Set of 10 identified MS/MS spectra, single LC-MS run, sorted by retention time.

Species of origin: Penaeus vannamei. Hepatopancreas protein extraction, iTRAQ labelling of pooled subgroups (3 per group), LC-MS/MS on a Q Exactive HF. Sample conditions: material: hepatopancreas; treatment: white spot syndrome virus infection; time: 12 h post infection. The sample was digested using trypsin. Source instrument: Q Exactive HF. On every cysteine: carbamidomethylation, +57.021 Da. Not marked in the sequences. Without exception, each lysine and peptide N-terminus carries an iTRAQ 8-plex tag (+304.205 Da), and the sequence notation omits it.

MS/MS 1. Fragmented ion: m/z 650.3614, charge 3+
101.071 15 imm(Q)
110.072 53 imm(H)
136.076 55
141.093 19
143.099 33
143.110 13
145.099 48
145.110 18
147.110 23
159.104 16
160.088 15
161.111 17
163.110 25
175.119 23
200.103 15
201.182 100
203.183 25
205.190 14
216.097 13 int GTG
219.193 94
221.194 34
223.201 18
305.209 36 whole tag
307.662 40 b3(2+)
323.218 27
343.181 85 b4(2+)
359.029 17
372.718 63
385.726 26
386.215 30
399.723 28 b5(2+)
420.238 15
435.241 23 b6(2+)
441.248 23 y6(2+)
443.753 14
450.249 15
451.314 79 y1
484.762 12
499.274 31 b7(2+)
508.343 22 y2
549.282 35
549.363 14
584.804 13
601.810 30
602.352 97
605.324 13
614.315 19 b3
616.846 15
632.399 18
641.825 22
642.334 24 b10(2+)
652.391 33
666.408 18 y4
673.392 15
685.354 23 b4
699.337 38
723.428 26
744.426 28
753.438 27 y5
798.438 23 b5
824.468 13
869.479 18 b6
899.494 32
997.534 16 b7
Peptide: GHDAIAQAQSGTGK
How sure: almost certain, 99%
Runners-up: none found
Modifications: only the fixed ones

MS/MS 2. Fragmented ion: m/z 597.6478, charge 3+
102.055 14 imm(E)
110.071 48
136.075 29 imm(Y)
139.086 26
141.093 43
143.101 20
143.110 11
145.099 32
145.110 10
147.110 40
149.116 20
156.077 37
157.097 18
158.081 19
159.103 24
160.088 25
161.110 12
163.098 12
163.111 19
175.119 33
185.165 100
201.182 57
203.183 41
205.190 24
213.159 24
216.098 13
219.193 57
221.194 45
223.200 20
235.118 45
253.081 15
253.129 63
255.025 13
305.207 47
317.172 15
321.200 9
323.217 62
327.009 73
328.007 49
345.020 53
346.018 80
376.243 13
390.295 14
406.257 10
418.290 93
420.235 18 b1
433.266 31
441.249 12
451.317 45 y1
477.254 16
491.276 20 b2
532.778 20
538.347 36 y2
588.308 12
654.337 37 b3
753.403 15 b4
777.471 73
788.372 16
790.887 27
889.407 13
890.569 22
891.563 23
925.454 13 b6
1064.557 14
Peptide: DAYVGDEAQSK
How sure: highly likely, 90%
Runners-up: none found
Modifications: only the fixed ones

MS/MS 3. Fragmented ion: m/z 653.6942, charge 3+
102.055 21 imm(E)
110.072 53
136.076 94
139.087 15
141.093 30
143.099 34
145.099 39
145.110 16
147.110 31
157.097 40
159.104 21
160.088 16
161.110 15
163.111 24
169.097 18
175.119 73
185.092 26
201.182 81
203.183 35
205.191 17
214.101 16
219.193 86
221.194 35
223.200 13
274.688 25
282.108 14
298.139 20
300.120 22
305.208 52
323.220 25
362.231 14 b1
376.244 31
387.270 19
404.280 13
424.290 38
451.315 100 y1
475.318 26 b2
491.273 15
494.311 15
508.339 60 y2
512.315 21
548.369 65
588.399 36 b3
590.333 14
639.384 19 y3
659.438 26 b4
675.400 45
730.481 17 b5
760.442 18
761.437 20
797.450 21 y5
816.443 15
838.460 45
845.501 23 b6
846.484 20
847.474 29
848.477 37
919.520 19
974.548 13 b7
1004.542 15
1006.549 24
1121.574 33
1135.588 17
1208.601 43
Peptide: GILAADESTGTMGK
How sure: almost certain, 99%
Runners-up: none found
Modifications: only the fixed ones

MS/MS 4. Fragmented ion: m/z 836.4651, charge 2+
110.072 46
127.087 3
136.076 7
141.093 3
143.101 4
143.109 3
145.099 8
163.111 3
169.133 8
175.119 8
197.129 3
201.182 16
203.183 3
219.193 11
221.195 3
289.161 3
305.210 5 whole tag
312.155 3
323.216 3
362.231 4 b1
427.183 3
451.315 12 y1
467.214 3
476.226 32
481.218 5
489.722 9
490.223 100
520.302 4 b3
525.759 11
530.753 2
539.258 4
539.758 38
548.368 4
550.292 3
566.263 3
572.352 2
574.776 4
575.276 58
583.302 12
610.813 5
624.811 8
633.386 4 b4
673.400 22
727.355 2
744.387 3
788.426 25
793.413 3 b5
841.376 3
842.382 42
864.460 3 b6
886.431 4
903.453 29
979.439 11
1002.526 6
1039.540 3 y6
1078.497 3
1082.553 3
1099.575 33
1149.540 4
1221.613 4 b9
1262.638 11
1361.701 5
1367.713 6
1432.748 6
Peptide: GSALCALEDK
How sure: highly likely, 90%
Runners-up: none found
Modifications: only the fixed ones

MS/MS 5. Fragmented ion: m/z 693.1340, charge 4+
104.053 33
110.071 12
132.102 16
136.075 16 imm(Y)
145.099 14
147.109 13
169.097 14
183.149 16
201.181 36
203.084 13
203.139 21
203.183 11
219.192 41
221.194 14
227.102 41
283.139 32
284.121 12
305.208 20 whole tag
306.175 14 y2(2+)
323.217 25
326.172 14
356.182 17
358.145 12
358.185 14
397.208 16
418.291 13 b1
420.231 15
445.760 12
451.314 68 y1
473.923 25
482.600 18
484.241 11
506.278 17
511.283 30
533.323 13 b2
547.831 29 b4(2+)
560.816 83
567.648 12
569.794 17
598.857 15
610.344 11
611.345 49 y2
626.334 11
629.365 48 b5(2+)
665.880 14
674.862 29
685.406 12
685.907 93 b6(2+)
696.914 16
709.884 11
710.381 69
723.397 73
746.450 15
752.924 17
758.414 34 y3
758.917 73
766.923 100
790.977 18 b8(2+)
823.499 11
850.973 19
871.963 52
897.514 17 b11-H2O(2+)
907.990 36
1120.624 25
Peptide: LDKEYLPISGSAEFCK
How sure: almost certain, 99%
Runners-up: none found
Modifications: only the fixed ones

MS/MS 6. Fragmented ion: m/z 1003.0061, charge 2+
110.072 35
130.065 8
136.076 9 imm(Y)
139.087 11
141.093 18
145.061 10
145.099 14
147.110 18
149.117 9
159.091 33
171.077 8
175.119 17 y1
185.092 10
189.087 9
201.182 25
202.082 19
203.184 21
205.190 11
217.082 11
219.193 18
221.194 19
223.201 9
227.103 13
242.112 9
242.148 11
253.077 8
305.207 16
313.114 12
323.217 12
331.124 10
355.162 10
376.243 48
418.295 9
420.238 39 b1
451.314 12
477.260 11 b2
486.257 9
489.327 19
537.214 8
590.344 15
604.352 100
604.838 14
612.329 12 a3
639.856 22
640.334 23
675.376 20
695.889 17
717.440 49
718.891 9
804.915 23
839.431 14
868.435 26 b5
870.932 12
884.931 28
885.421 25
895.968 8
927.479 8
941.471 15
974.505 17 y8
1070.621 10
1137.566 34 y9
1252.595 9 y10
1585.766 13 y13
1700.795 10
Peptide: DGYIDYPEFVQAQR
How sure: almost certain, 99%
Runners-up: none found
Modifications: only the fixed ones

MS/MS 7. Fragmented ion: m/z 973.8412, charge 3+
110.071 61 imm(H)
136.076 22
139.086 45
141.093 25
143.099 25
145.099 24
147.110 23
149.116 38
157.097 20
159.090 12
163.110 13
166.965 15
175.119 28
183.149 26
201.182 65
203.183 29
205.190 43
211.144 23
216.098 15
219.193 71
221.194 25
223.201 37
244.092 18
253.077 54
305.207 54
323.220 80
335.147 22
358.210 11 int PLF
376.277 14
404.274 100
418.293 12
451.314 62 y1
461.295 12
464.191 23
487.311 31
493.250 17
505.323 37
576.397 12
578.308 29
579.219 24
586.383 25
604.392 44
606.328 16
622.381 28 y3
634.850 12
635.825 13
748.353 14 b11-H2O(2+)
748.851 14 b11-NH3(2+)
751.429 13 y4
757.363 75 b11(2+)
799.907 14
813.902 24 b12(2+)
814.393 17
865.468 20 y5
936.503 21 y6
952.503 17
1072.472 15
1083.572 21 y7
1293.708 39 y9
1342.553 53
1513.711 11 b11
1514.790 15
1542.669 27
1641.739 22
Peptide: NEDGPISPFHDIPLFANEGNK
How sure: highly likely, 90%
Runners-up: none found
Modifications: only the fixed ones

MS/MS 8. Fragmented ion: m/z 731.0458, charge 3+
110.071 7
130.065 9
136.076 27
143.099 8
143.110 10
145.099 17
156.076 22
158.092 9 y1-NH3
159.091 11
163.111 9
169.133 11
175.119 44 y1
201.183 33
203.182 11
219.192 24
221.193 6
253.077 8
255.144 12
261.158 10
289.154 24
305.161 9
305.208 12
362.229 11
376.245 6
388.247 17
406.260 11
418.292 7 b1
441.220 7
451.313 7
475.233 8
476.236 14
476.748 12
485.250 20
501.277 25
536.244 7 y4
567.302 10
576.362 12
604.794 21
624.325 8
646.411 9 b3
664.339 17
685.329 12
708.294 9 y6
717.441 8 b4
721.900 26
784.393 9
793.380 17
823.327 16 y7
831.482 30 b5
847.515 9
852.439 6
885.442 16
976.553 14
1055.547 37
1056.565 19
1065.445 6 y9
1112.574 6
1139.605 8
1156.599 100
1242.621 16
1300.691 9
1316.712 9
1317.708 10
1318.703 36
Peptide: IEVANPVVELDGDEMTR
How sure: highly likely, 90%
Runners-up: none found
Modifications: only the fixed ones

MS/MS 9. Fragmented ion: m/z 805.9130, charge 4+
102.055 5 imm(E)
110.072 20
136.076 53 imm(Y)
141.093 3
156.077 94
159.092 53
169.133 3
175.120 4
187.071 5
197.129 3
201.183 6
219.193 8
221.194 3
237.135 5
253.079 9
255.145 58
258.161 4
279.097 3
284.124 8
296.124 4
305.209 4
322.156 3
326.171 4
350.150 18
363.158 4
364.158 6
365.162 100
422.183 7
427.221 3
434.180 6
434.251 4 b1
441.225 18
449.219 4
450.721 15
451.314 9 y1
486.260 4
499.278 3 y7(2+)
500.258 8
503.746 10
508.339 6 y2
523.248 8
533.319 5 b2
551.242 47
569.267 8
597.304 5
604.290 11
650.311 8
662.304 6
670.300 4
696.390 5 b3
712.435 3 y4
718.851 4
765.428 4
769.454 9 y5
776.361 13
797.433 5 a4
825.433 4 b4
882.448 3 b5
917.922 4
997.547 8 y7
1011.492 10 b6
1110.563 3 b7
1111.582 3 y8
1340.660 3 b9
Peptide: EVYEGEVTELTPVETENPMGGFGK
How sure: almost certain, 99%
Runners-up: none found
Modifications: only the fixed ones

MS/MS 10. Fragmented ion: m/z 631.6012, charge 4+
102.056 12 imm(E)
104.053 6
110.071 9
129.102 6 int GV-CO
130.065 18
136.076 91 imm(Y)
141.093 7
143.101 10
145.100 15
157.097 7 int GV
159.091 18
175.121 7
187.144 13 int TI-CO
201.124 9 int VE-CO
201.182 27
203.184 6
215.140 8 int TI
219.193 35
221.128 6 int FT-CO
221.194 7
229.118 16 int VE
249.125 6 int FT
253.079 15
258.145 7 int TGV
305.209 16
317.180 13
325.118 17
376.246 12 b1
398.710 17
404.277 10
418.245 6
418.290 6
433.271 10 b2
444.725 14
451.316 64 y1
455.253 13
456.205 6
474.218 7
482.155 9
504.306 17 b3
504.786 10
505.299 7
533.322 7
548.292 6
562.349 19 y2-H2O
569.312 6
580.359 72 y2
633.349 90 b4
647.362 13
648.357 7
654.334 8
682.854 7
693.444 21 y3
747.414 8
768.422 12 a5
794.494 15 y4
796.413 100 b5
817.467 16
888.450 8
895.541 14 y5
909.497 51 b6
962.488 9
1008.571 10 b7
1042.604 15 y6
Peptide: AGAEYIVESTGVFTTIEK
How sure: almost certain, 99%
Runners-up: none found
Modifications: only the fixed ones